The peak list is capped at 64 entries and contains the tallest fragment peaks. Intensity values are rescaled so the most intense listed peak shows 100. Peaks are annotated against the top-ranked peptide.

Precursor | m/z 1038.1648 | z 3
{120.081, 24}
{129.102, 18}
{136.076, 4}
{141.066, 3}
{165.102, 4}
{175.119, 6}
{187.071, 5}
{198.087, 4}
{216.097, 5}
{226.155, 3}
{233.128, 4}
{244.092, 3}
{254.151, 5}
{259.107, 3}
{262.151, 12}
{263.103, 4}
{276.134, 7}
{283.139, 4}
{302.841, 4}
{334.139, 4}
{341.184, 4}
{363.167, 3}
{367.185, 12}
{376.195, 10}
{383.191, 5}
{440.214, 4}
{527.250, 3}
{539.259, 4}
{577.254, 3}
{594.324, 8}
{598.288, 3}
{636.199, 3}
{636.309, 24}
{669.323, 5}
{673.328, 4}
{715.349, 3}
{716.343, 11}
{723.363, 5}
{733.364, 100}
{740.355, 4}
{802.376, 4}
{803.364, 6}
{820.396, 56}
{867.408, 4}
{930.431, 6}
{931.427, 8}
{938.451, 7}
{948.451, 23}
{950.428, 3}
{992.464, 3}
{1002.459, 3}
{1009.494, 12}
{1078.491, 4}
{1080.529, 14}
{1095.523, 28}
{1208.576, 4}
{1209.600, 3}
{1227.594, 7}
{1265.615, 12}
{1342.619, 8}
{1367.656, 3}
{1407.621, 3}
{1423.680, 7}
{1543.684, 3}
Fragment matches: 120.081 = immonium F | 136.076 = immonium Y | 175.119 = y1 | 187.071 = int EG | 198.087 = int QS-H2O | 216.097 = int QS | 226.155 = int KP | 244.092 = int GGE | 254.151 = int PGV | 262.151 = y2 | 263.103 = int FD | 276.134 = int FQ | 334.139 = int AFD | 341.184 = b3-NH3 | 363.167 = int FQS | 367.185 = y6++ | 376.195 = y3 | 383.191 = int PGVE | 440.214 = int PGVEG | 527.250 = int PGVEGS | 539.259 = y4 | 594.324 = b6-NH3 | 636.309 = y5 | 715.349 = y6-H2O | 716.343 = y6-NH3 | 723.363 = b7-NH3 | 733.364 = y6 | 802.376 = y7-H2O | 803.364 = y7-NH3 | 820.396 = y7 | 931.427 = y8-NH3 | 938.451 = b10-NH3 | 948.451 = y8 | 1078.491 = y9-NH3 | 1080.529 = b12-NH3 | 1095.523 = y9 | 1227.594 = b13-NH3 | 1265.615 = y11 | 1342.619 = b14-NH3
Top hit: QTKPGVEGSAAAFDSGGEGTGLFQSPPYNSR (0.90)
Calculated monoisotopic mass: 3111.4534 Da
Precursor mass error: +6.2 ppm
Explained intensity: 80%
Backbone bonds with an ion: 10 of 30
Source protein: Galactose oxidase, putative (AFUA_7G06820, Q4WH00)
Residues: 58-88
Residues whose order the peaks leave open: Q1-T20, G21-L22

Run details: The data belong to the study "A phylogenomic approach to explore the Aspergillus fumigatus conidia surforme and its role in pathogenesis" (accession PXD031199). The sample: material: conidial surface peptides (trypsin shaving); medium: potato dextrose agar. The protein sample was treated with trypsin for digestion. The instrument was Q Exactive HF.